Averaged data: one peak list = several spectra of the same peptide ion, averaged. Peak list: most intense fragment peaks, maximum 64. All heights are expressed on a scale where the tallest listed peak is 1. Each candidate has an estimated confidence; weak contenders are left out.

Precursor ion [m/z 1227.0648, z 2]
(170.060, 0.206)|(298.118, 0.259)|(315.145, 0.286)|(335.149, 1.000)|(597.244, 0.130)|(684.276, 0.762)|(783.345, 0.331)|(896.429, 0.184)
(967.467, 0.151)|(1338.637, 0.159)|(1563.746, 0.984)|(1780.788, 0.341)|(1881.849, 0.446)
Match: WQTGVTGC[Carbamidomethyl]PQLEEALVSFDC[Carbamidomethyl]R [99%]
PTMs: carbamidomethylation on C8 and carbamidomethylation on C20 | Calculated mass: 2452.1151 Da | From protein: FMN reductase (NADH) RutF (rutF, P75893) | Residues: 100-120 | Residues whose order the peaks leave open: W1-Q2, T3-V5, G7-C8, P9-Q10, L11-E13, F18-D19, C20-R21
Peak labels: b(2)-NH3 (298.118), b(2) (315.145), y(2) (335.149), y(4) (597.244), y(5) (684.276), y(6) (783.345), y(7) (896.429), y(8) (967.467), y(11) (1338.637), y(13) (1563.746), y(15) (1780.788), y(16) (1881.849)

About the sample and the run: Origin (species): Escherichia coli. Fragmentation was carried out by HCD.